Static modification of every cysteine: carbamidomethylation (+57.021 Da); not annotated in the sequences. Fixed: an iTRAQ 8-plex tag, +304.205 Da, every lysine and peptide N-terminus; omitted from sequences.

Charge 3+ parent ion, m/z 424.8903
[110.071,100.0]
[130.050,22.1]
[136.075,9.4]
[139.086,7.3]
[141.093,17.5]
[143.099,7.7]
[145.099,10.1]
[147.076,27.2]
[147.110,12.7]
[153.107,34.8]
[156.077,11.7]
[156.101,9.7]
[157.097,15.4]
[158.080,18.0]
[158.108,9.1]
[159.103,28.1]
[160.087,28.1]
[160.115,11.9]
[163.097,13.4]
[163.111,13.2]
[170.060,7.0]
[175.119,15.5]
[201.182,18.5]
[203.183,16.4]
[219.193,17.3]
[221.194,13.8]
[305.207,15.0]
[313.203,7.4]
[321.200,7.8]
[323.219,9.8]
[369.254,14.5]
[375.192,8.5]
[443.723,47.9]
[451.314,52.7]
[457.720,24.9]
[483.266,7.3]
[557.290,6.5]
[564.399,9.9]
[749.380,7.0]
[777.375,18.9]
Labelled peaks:
* 147.076 = y1 +Q
* 557.290 = b2 +HD
* 777.375 = b4 +GY
* 457.720 = b5(2+) +H
* 130.050 = y1-NH3
* 110.071 = imm(H)
* 136.075 = imm(Y)
Sequences that fit:
1. HDGYHVIQ (confidence 95%)
Modified residues: only the fixed ones
Elemental formula: C50[13C]7H85N16[15N]O16
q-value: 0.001
Protein: 2Fe-2S ferredoxin-type domain-containing protein (C7M84_017826, A0A3R7P924)
Protein positions: 124-131
Taxon: Penaeus vannamei
Precursor neutral mass: 1271.649 Da

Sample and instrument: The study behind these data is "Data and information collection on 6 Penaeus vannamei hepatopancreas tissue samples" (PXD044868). The sample under study is from Penaeus vannamei. Sample conditions: material: hepatopancreas; treatment: white spot syndrome virus infection; time: 12 h post infection. The peptides result from digestion with trypsin. Acquisition instrument: Q Exactive HF.